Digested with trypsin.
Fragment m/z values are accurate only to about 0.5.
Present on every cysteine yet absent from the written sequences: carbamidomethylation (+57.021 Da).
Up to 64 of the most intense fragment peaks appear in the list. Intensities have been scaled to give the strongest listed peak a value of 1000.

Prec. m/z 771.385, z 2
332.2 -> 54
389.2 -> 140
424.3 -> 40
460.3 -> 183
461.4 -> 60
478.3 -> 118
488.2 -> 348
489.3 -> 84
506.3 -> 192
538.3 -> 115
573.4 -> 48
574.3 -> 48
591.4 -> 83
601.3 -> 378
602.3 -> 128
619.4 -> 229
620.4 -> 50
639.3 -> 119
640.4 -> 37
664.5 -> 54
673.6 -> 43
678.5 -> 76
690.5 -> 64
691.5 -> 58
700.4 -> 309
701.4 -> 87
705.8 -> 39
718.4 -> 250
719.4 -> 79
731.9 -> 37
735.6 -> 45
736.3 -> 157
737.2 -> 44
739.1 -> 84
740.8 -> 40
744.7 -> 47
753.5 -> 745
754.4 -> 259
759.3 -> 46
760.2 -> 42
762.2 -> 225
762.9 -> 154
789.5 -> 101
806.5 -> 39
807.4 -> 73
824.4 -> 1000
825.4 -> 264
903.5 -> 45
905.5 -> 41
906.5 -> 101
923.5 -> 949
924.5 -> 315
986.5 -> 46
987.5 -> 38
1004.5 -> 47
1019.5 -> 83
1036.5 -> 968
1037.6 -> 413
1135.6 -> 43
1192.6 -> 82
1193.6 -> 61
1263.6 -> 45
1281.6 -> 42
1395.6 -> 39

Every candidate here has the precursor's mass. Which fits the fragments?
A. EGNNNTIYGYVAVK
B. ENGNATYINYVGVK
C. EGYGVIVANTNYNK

C fits best. Matched b and y ions per candidate: 3 for A, 2 for B and 18 for C.

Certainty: 99%
Matched peaks: 424.3 -> y3; 538.3 -> y4; 639.3 -> y5; 753.5 -> y6; 824.4 -> y7; 923.5 -> y8; 1036.5 -> y9; 1135.6 -> y10; 1192.6 -> y11; 678.5 -> y12++; 506.3 -> b5; 619.4 -> b6; 718.4 -> b7; 789.5 -> b8; 903.5 -> b9; 1004.5 -> b10; 1281.6 -> b12; 736.3 -> y6-NH3; 806.5 -> y7-H2O; 807.4 -> y7-NH3; 905.5 -> y8-H2O; 906.5 -> y8-NH3; 1019.5 -> y9-NH3; 332.2 -> b3-H2O; 389.2 -> b4-H2O; 488.2 -> b5-H2O; 601.3 -> b6-H2O; 700.4 -> b7-H2O; 986.5 -> b10-H2O; 1263.6 -> b12-H2O; 478.3 -> a5; 591.4 -> a6; 690.5 -> a7; 762.2 -> precursor-H2O++; 489.3 -> b5-H2O M+1; 602.3 -> b6-H2O M+1; 620.4 -> b6 M+1; 640.4 -> y5 M+1; 701.4 -> b7-H2O M+1; 719.4 -> b7 M+1; 737.2 -> y6-NH3 M+1; 754.4 -> y6 M+1; 825.4 -> y7 M+1; 924.5 -> y8 M+1; 1037.6 -> y9 M+1; 1193.6 -> y11 M+1